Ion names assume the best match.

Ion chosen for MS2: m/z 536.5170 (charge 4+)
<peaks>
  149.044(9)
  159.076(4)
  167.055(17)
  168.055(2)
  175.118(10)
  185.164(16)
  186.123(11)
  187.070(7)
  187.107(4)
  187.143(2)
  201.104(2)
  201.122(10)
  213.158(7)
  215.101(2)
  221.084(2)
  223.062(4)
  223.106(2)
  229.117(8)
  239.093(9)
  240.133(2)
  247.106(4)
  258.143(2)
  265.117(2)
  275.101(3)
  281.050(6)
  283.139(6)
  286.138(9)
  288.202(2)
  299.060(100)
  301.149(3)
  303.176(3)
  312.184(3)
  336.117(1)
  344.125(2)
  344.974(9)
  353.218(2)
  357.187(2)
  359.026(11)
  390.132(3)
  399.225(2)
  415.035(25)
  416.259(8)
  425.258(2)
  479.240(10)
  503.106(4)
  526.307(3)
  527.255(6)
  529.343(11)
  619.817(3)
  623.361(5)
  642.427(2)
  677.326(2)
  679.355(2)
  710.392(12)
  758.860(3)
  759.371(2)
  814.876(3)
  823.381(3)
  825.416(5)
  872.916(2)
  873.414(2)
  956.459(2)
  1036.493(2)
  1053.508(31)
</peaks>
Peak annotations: 159.08 a2, 175.12 y1, 187.07 b2, 258.14 a3, 286.14 b3, 288.20 y2, 301.15 int(DGK), 303.18 y5-H2O²⁺, 312.18 y5²⁺, 336.12 int(YDG), 344.13 int(PMD), 399.23 b4, 425.26 y3, 526.31 y4, 527.26 y9²⁺, 619.82 y11²⁺, 623.36 y5, 677.33 y12²⁺, 710.39 y6, 758.86 y13²⁺, 814.88 y14-NH3²⁺, 823.38 y14²⁺, 825.42 y7, 872.92 y15²⁺, 873.41 y15²⁺ iso1, 956.46 y8, 1036.49 y18²⁺, 1053.51 y9
Possible sequences: {"ADVIVEYDGKPMDSPTHLR": 0.99}
Mods: none
Calculated monoisotopic mass: 2142.0416 Da
Precursor error: -1.2 ppm
Bond coverage: 17 of 18
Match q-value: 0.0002
Source protein: Putative periplasmic serine endoprotease DegP-like (NITMOv2_3472, A0A0K2GG75)
Measured neutral mass: 2142.039 Da

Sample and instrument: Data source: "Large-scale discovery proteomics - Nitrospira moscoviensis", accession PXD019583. Sample species: Nitrospira moscoviensis. Digest: trypsin. The instrument in this experiment was Q Exactive.